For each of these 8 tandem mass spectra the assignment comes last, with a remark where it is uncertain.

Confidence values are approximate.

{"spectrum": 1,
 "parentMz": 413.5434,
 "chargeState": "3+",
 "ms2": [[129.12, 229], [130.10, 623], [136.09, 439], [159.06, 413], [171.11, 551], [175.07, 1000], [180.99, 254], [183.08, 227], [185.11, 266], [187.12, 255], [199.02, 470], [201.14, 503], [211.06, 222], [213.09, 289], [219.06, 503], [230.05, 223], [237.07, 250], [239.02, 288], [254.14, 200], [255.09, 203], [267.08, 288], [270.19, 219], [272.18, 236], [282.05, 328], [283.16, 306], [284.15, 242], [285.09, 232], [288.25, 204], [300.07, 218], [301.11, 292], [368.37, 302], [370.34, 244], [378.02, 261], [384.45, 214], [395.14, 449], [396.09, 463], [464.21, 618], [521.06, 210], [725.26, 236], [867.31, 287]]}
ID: unassigned
Measured neutral mass: 1237.608 Da

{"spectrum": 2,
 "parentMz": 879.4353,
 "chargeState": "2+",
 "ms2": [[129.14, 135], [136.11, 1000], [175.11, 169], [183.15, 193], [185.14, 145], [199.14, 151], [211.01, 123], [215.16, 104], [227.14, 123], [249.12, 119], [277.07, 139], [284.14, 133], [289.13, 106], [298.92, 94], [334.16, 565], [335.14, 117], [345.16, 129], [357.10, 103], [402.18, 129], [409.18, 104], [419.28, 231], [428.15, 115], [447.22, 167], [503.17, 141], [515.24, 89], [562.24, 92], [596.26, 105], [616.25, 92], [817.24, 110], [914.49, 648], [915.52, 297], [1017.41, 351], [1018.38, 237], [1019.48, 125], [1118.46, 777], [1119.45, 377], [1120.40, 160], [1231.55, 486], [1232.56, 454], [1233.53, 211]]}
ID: LGYILT(ph)CPSNLGTGLR
Match confidence: 85%
Other contenders: LGY(ph)ILTCPSNLGTGLR, 15%
The peaks do not settle the modification site.
PTMs: phosphorylation on T6
Formula: C74H125N20O25PS
Measured neutral mass: 1756.856 Da
Stretches of unproven order: L1-Y3, L5-T6, S9-N10, G12-T13, G14-L15
Annotation, taking the likeliest candidate: 175.11 -> y1; 345.16 -> y3; 503.17 -> y5; 616.25 -> y6; 409.18 -> y8(2+); 914.49 -> y9; 1017.41 -> y10; 334.16 -> b3; 447.22 -> b4; 428.15 -> y4-H2O; 419.28 -> a4; 136.11 -> imm Y; 915.52 -> y9 M+1; 1018.38 -> y10 M+1

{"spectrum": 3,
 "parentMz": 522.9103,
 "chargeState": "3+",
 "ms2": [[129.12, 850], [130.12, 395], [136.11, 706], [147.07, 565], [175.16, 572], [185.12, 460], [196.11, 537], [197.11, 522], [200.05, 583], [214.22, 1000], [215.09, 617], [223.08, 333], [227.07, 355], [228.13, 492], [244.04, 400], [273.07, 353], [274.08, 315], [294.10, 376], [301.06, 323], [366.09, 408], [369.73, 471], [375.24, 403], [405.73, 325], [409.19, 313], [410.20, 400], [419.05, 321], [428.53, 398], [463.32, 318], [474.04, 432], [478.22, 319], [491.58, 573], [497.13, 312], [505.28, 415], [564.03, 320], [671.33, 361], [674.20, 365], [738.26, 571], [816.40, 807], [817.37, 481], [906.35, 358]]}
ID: (ac)-AGKKHGQSGST(ph)SSGR
Match confidence: 35%
Other contenders: (ac)-AGKKHGQSGS(ph)TSSGR, 15%; (ac)-AGKKHGQSGSTS(ph)SGR, 15%; (ac)-AGKKHGQSGSTSS(ph)GR, 10%
The peaks do not settle the modification site.
Measured neutral mass: 1565.709 Da
Annotation, taking the likeliest candidate: 175.16 -> y1; 674.20 -> y6; 366.09 -> y7(2+); 474.04 -> y9(2+); 375.24 -> b7(2+); 419.05 -> b8(2+); 214.22 -> b4(2+) or y2-H2O

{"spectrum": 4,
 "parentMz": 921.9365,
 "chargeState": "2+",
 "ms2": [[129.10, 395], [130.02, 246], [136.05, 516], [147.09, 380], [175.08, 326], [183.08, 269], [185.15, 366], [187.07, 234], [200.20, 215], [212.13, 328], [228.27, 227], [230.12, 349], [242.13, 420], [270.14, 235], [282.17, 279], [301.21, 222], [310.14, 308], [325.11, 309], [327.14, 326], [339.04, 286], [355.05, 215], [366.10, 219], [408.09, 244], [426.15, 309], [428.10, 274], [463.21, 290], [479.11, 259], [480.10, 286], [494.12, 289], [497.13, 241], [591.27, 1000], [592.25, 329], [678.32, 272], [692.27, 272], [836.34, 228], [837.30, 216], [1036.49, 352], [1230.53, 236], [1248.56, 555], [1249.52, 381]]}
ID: GATAT(ph)LPCVLGTSPPSYK
Match confidence: 98%
Other contenders: none found
PTMs: phosphorylation on T5
Formula: C78H128N19O28PS
Taxon: Mus musculus
Measured neutral mass: 1841.858 Da
Stretches of unproven order: G1-T3, T5-L6, C8-L10, G11-T12, P15-S16
Annotation: 147.09 -> y1; 310.14 -> y2; 494.12 -> y4; 591.27 -> y5; 678.32 -> y6; 836.34 -> y8; 1248.56 -> y12; 230.12 -> b3; 301.21 -> b4; 692.27 -> b7; 1230.53 -> y12-H2O; 212.13 -> b3-H2O; 497.13 -> b6-H3PO4; 129.10 -> b2 or y1-H2O; 136.05 -> imm Y; 592.25 -> y5 M+1; 1249.52 -> y12 M+1

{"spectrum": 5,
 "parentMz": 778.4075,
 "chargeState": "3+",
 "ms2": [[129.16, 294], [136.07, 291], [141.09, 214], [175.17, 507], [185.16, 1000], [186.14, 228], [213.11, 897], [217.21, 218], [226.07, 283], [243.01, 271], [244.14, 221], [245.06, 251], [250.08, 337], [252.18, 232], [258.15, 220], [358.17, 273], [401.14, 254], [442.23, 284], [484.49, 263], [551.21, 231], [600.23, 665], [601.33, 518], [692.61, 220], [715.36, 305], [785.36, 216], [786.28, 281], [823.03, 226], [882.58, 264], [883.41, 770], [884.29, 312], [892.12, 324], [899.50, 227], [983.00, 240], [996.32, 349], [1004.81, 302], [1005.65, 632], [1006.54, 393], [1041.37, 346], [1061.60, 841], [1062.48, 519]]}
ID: no confident match
Measured neutral mass: 2332.201 Da

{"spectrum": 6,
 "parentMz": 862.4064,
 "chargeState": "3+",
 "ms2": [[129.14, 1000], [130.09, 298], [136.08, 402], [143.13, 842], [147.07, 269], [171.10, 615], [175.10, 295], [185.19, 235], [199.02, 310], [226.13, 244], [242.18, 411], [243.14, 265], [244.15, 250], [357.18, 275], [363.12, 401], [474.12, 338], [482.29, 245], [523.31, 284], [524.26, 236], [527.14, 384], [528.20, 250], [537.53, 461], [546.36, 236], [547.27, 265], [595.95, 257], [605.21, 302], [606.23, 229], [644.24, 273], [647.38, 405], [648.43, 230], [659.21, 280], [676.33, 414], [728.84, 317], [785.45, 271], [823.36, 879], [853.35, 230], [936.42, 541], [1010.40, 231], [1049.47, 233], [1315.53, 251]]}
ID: AVLKDPNDHTVCY(ph)LLFANQSEK
Match confidence: 80%
Other contenders: AVLKDPNDHT(ph)VCYLLFANQSEK, 15%
The peaks do not settle the modification site.
Taxon: Mus musculus
Measured neutral mass: 2584.197 Da
Annotation, taking the likeliest candidate: 147.07 -> y1; 363.12 -> y3; 605.21 -> y5; 676.33 -> y6; 823.36 -> y7; 936.42 -> y8; 1049.47 -> y9; 171.10 -> b2; 527.14 -> b5; 853.35 -> b8; 546.36 -> b10(2+); 595.95 -> b11(2+); 647.38 -> b12(2+); 129.14 -> y1-H2O; 659.21 -> y6-NH3; 143.13 -> a2

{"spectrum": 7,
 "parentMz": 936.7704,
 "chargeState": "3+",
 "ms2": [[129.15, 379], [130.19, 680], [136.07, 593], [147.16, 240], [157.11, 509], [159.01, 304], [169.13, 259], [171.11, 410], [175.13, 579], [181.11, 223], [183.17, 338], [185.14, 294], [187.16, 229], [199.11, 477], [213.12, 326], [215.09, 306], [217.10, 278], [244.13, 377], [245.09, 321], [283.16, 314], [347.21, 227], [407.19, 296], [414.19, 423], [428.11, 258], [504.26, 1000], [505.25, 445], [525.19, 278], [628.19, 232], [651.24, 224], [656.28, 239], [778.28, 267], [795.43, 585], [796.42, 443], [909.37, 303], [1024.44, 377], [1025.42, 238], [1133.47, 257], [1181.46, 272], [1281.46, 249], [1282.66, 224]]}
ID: unidentified
Measured neutral mass: 2807.289 Da

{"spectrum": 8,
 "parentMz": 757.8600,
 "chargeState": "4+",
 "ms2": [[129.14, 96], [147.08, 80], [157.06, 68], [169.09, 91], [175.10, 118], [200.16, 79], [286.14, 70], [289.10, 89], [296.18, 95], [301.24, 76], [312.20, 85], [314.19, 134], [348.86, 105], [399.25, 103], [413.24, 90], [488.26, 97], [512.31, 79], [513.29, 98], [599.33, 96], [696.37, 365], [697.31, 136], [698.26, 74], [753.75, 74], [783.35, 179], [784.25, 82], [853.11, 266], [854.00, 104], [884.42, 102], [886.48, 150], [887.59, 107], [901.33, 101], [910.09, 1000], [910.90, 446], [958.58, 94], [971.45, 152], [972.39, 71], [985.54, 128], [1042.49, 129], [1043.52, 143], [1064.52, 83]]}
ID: none found
Measured neutral mass: 3027.411 Da

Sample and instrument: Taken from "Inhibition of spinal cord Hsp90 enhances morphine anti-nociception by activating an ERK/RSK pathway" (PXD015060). Sample from Mus musculus. Spinal cord lysates (100 µg) separated by 10% SDS-PAGE, Coomassie stained, each lane cut into six slices, in-gel trypsin digestion, C18 desalting; LC-MS/MS on Orbitrap Fusion Lumos. Note that the instrument was Orbitrap Fusion Lumos. Fragments were measured at unit resolution, so match them within 0.5 m/z.